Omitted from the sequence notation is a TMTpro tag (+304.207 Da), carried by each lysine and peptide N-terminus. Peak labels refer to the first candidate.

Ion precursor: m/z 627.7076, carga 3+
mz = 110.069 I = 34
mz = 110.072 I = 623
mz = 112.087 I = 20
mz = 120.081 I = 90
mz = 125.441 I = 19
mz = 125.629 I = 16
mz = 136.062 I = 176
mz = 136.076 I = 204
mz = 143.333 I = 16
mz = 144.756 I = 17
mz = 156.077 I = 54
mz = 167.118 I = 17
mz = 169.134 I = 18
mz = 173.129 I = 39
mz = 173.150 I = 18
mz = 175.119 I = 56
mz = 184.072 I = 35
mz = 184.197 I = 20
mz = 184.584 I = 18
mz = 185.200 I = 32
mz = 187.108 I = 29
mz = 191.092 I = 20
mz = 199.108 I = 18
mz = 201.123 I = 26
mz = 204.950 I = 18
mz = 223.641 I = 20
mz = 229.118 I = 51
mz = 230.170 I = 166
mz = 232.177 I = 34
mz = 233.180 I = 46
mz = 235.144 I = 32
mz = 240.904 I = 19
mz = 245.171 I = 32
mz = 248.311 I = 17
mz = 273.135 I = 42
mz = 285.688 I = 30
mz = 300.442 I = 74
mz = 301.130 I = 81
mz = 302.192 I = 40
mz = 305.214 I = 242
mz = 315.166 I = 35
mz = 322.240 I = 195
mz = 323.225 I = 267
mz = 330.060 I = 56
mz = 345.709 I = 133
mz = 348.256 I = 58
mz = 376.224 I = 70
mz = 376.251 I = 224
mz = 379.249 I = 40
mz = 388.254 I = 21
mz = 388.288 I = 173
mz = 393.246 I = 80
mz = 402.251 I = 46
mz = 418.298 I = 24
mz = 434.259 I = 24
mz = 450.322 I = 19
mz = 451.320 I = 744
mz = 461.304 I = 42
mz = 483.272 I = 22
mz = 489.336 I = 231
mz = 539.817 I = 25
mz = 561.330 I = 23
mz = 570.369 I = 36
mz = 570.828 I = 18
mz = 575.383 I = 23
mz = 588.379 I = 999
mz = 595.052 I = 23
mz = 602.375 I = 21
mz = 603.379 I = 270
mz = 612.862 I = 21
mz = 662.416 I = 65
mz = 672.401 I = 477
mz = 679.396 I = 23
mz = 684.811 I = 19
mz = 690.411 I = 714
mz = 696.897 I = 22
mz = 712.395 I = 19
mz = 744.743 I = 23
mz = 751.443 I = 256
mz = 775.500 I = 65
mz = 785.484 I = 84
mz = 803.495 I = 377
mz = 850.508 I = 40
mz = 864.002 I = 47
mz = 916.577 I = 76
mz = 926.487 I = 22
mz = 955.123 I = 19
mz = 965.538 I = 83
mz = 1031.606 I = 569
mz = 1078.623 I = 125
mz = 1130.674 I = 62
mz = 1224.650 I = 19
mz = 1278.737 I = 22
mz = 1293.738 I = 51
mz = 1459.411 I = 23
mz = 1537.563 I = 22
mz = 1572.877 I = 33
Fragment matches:
| m/z | ion |
|---|---|
| 451.320 | y1 +K |
| 588.379 | y2 +H |
| 751.443 | y3 +Y |
| 376.224 | y3^2 |
| 850.508 | y4 +V |
| 965.538 | y5 +D |
| 483.272 | y5^2 |
| 1078.623 | y6 +I |
| 539.817 | y6^2 |
| 1278.737 | y8 +SI |
| 696.897 | y9^2 +N |
| 376.251 | b1 +A |
| 489.336 | b2 +L |
| 603.379 | b3 +N |
| 690.411 | b4 +S |
| 803.495 | b5 +I |
| 916.577 | b6 +I |
| 1031.606 | b7 +D |
| 1130.674 | b8 +V |
| 1293.738 | b9 +Y |
| 570.369 | y2-H2O |
| 672.401 | b4-H2O |
| 785.484 | b5-H2O |
| 348.256 | a1 |
| 575.383 | a3 |
| 662.416 | a4 |
| 775.500 | a5 |
| 173.129 | SI-CO internal |
| 201.123 | SI internal |
| 229.118 | ID internal |
| 273.135 | YH-CO internal |
| 301.130 | YH internal |
| 315.166 | LNS internal |
| 110.072 | immonium H |
| 136.076 | immonium Y |
| 305.214 | cleaved tag |
Candidate sequences:
#1 ALNSIIDVYHK 99%
Mods: only the fixed ones | Chemical formula: C74[13C]14H143N17[15N]4O23 | Calculated mass: 1880.1017 Da | Intensity explained: 72% | Backbone bonds with an ion: 10 of 10 | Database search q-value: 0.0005 | Protein match: Protein S100-A8 (S100A8, P05109) | Protein positions: 8-18 | Taxon: Homo sapiens

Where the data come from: Origin (species): Homo sapiens. Recorded for this sample: material: left ventricular myocardium. The proteins had been digested by trypsin. Data acquired on Q Exactive HF-X. Note that fragments of known charge are reported as if singly charged.